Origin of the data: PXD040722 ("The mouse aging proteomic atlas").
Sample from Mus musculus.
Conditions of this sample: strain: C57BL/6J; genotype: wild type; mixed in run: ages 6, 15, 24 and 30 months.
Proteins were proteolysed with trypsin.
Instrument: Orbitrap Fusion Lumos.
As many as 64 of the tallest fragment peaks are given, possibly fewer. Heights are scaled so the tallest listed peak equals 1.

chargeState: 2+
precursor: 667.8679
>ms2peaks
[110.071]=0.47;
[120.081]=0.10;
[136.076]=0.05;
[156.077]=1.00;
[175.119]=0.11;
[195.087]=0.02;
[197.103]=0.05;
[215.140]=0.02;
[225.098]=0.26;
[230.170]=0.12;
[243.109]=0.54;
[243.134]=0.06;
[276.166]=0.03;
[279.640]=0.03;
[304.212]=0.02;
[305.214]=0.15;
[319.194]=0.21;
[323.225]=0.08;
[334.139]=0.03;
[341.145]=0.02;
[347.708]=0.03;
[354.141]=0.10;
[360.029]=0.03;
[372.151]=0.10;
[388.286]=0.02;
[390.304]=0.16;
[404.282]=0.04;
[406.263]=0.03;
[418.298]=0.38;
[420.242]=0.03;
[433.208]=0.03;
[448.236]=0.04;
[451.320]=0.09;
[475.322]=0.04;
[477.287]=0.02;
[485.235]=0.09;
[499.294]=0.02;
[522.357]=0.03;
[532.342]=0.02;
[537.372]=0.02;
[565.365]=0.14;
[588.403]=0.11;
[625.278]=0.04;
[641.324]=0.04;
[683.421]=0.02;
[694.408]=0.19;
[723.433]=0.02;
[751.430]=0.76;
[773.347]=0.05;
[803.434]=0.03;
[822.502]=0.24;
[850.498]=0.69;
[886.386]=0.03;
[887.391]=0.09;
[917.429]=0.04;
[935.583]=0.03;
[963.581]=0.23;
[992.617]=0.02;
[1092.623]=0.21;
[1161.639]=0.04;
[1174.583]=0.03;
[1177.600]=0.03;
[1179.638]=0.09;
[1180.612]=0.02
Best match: [+304.2071]-IFEGVLESH
Reliability: 0.99
Chemical formula: C55[13C]7H96N12[15N]2O18 | Theoretical neutral mass: 1333.7203 Da | Error: +0.7 ppm | Source protein: HCLS1-associated protein X-1 (Hax1, O35387) | Species: Mus musculus | Residues the ladder does not order: none
Marked peaks: immonium H = 110.071; immonium F = 120.081; y1 = 156.077; internal-LE-CO = 215.140; y2-H2O = 225.098; y2 = 243.109; internal-LE = 243.134; tag ion = 305.214; internal-FEG = 334.139; y3-H2O = 354.141; y3 = 372.151; a1 = 390.304; b1 = 418.298; internal-FEGV = 433.208; y4 = 485.235; a2 = 537.372; b2 = 565.365; y6 = 641.324; b3 = 694.408; a4 = 723.433; b4 = 751.430; a5 = 822.502; b5 = 850.498; y8 = 917.429; a6 = 935.583; b6 = 963.581; b7 = 1092.623; b8-H2O = 1161.639